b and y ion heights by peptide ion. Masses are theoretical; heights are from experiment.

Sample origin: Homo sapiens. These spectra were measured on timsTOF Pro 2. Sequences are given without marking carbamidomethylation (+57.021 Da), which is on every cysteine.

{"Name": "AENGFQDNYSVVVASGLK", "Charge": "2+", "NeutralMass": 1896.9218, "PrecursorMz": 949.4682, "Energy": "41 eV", "moz": [315.130,404.250,475.287,574.356,673.424,762.305,772.493,859.525,876.348,1022.588,1039.412,1136.631,1251.658,1324.580], "rel": [4224,5088,10000,2413,7412,4312,4224,5347,4656,2500,4482,4741,4741,1121], "annotation": ["b3","y4","y5","y6","y7","b7","y8","y9","b8","y10","b9","y11","y12","b12"]}

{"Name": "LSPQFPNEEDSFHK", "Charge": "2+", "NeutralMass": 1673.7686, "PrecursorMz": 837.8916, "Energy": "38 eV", "moz": [431.240,573.303,762.342,1102.480,1157.511,1249.548], "rel": [3684,4946,10000,3684,7261,6421], "annotation": ["y3","b5","y6","y9","b10","y10"]}

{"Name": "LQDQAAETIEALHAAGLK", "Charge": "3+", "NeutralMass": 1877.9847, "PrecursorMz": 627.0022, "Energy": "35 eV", "moz": [242.150,260.197,298.679,317.218,355.221,357.177,388.255,390.740,455.261,459.293,485.235,511.803,556.273,562.327,596.352,626.848,627.310,697.886,709.436,780.473,819.428,857.400,866.947,883.458,909.515,1022.599,1123.647,1252.690,1323.727,1491.744], "rel": [5669,3057,5225,8091,3120,10000,5986,5352,6113,3884,7324,3821,2292,4331,9873,3757,1910,4714,3630,4458,4458,1465,3440,3440,3503,3313,4204,1146,573,2612], "annotation": ["b2","y2","y6^2","y3","y7^2","b3","y4","y8^2","y9^2","y5","b4","y10^2","b5","y11^2","y6","y12^2","b6","y14^2","y7","y8","y16^2","b8","b17^2","y17^2","y9","y10","y11","y12","y13","b14"]}

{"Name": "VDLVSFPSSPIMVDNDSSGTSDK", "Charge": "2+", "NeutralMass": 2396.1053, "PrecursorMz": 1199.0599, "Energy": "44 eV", "moz": [349.172,427.255,594.273,661.356,796.332,910.375,932.472,1025.402,1142.609,1255.511,1372.718,1465.647], "rel": [8999,5889,6221,10000,1111,6665,3555,3999,5112,7446,2666,2000], "annotation": ["y3","b4","y6","b6","y8","y9","b9","y10","b11","y12","b13","y14"]}

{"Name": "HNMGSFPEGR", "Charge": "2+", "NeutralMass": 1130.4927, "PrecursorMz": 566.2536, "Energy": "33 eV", "moz": [232.140,252.109,383.150,458.236,527.203,605.304,674.271,692.336,749.358,880.398,900.367,994.441], "rel": [2118,6001,7178,6587,10000,4119,2942,4119,2354,3293,5176,6821], "annotation": ["y2","b2","b3","y4","b5","y5","b6","y6","y7","y8","b8","y9"]}

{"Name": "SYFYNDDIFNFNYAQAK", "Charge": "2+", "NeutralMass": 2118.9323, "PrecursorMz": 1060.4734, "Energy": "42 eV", "moz": [251.103,346.208,398.171,417.246,561.234,580.309,675.277,694.352,841.420,905.331,955.463,1018.415,1102.532,1165.484,1330.643,1559.713], "rel": [9360,9614,10000,6665,9360,7563,4358,6797,8076,8076,9102,7690,4487,2435,1154,1154], "annotation": ["b2","y3","b3","y4","b4","y5","b5","y6","y7","b7","y8","b8","y9","b9","y11","y13"]}

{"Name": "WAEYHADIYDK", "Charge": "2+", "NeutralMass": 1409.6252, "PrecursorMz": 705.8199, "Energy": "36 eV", "moz": [258.124,262.140,387.166,425.203,538.287,550.230,653.314,687.289,724.351,758.326,861.410,873.353,986.437,1024.473,1149.500,1153.516,1224.553,1264.527], "rel": [5737,7056,6201,7983,9766,4961,4187,6514,10000,3489,5503,3721,2712,3179,4031,2869,3721,1395], "annotation": ["b2","y2","b3","y3","y4","b4","y5","b5","y6","b6","y7","b7","b8","y8","b9","y9","y10","b10"]}

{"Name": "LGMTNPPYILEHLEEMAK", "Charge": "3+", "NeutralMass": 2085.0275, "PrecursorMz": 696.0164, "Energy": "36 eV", "moz": [517.244,607.276,736.876,785.403,857.419,1100.581,1375.693], "rel": [9165,9761,6069,1071,4048,5713,10000], "annotation": ["b5","y5","y12^2","y13^2","y7","b10","y11"]}

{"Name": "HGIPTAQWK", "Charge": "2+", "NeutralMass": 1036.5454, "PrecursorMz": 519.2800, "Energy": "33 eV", "moz": [195.088,308.172,333.192,405.224,461.251,506.272,532.288,577.309,633.336,705.368,730.388,843.472,891.447,900.494], "rel": [4089,10000,5024,1379,1749,2783,1970,3252,2192,3989,7759,2316,813,2661], "annotation": ["b2","b3","y2","b4","y3","b5","y4","b6","y5","b7","y6","y7","b8","y8"]}

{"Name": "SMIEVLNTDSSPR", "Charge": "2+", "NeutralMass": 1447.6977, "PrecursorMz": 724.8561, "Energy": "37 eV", "moz": [272.172,359.204,446.236,461.206,560.275,561.263,662.310,776.353,787.402,889.437,988.506,1117.548,1177.541], "rel": [9053,6841,6528,4526,5474,10000,4526,2842,8945,6948,2106,6104,5264], "annotation": ["y2","y3","y4","b4","b5","y5","y6","y7","b7","y8","y9","y10","b11"]}

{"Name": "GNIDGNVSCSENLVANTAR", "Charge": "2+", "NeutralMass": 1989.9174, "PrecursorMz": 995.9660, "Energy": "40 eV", "moz": [400.183,457.204,461.247,532.284,571.247,631.352,670.315,744.436,757.348,858.479,917.378,1074.554,1234.584,1321.616,1459.648], "rel": [1305,1594,9131,9419,9565,9712,8262,9277,10000,3333,7969,6230,3479,7393,3767], "annotation": ["b4","b5","y4","y5","b6","y6","b7","y7","b8","y8","b9","y10","y11","y12","b14"]}

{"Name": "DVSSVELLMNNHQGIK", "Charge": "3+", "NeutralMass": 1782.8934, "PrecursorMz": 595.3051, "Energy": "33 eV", "moz": [389.167,445.277,471.235,527.777,582.336,648.840,696.379,741.890,785.406,810.422,941.462,1054.546,1088.529,1296.673], "rel": [8452,5239,9404,9048,10000,7856,8691,8213,9287,7739,9521,9644,2500,6665], "annotation": ["b4","y4","y8^2","y9^2","y5","y11^2","y6","y13^2","y14^2","y7","y8","y9","b10","y11"]}

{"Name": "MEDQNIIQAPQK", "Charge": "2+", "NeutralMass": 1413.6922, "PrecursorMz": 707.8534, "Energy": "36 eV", "moz": [261.090,275.171,372.224,376.117,443.261,504.176,571.320,618.219,684.404,731.303,797.488,911.531,1039.589,1140.535,1154.616,1283.659], "rel": [5703,4937,10000,4680,4424,4871,4744,1731,6860,641,3076,2949,3655,1475,2307,3142], "annotation": ["b2","y2","y3","b3","y4","b4","y5","b5","y6","b6","y7","y8","y9","b10","y10","y11"]}